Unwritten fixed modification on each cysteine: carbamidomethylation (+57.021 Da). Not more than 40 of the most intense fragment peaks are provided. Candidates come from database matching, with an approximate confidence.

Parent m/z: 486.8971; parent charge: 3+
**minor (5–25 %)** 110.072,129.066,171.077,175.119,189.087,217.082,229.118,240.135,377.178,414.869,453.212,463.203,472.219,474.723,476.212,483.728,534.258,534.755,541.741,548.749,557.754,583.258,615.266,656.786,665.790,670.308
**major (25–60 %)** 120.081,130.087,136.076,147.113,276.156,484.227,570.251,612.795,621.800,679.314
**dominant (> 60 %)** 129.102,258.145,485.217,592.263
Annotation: {"y1 +K": 147.113, "y2 +E": 276.156, "y8(2+)": 483.728, "y10(2+) +YI": 621.800, "y10(3+)": 414.869, "y11(2+) +D": 679.314, "y11(3+)": 453.212, "b2 +TD": 217.082, "y1-18": 129.102, "y1-17": 130.087, "y2-18": 258.145, "y8-18(2+)": 474.723, "y10-18(2+)": 612.795, "y11-18(2+)": 670.308, "a2": 189.087, "imm(Y)": 136.076}
First choice: TDYIPLLDVDEK + a potassium ion in place of a proton (+37.956 Da) (site open)
Est. probability: 0.40
Could also be: something else (prob. 0.60)
Neutral mass: 1457.669 Da

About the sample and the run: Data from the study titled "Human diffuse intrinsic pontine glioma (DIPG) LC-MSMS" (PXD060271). The biological source of the sample is Homo sapiens. Whole cell lysates pulled down with anti-Flag affinity gel; eluates run on SDS-PAGE, Coomassie-stained, all bands excised and in-gel digested; LC-MS/MS on Q Exactive HF; proteins searched against human UniProt at 1% FDR. Cleaved with trypsin. Note that the data were acquired on Q Exactive HF with HCD fragmentation.